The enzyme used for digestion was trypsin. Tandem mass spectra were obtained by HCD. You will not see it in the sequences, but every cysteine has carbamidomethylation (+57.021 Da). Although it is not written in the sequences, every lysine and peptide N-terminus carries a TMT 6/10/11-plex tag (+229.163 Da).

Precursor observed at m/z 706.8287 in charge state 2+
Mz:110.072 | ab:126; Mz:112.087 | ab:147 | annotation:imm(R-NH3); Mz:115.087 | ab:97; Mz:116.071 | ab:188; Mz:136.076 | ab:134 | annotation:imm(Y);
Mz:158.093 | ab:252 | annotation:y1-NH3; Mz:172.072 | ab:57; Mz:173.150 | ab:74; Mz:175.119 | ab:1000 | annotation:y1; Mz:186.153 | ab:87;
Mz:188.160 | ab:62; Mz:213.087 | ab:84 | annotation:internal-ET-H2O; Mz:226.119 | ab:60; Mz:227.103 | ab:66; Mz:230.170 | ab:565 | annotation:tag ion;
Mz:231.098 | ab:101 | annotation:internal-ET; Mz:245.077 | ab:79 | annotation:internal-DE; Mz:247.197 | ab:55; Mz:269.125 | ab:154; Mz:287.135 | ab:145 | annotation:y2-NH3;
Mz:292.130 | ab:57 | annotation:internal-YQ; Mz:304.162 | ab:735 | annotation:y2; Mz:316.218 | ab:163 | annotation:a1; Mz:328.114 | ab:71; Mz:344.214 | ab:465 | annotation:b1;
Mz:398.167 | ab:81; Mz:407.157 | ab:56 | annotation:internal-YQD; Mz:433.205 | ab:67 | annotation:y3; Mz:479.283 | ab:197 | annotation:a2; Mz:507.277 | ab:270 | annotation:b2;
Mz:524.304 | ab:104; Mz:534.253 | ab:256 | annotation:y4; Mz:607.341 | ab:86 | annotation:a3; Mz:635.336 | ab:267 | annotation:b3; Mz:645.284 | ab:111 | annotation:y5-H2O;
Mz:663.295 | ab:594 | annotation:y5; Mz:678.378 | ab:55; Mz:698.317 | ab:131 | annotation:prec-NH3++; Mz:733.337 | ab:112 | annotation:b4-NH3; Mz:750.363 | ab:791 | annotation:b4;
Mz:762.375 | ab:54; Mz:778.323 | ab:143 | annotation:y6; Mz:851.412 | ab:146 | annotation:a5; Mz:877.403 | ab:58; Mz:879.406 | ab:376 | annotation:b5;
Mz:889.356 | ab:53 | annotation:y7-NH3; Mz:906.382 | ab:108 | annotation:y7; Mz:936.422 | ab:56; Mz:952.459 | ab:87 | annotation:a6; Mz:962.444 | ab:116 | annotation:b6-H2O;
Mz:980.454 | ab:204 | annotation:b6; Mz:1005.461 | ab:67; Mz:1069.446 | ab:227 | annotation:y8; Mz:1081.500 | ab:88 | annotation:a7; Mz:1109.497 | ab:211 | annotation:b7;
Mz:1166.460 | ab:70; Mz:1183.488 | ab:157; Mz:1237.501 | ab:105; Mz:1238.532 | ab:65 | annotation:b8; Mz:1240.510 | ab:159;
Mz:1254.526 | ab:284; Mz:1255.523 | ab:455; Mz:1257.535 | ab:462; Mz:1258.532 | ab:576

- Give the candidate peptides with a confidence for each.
  NYQDETEER, 0.99